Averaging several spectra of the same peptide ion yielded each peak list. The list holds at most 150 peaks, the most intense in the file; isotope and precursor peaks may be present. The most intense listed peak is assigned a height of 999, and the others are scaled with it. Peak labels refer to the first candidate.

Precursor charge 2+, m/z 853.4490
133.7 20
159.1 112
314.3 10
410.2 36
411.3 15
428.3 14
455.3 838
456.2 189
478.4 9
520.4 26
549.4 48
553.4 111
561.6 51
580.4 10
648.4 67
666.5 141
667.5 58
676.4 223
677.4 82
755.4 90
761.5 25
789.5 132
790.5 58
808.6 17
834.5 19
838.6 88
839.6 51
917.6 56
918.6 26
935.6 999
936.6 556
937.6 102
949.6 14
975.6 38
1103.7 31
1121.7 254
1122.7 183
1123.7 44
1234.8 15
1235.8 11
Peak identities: y5 553.4 | y6 +L 666.5 | y8 +GD 838.6 | y9 +P 935.6 | y10 +W 1121.7 | y10²⁺ 561.6 | y11 +I 1234.8 | y14²⁺ +DID 789.5 | y4-H2O 478.4 | y6-H2O 648.4 | y9-H2O 917.6 | y10-H2O 1103.7 | b4-NH3 455.3 | imm W 159.1 | b4-NH3 M+1 456.2 | y6 M+1 667.5 | y8 M+1 839.6 | y9 M+1 936.6 | y10 M+1 1122.7 | y11 M+1 1235.8
Candidates, best first:
* QDIDIWPGDLGHVLK | high, 99%
PTMs: none
Intensity explained: 81%
Cleavages seen: 7 of 14

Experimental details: The material is from Zea mays. The data were collected using HCD fragmentation. Expect fragment mass errors of up to 0.5 m/z.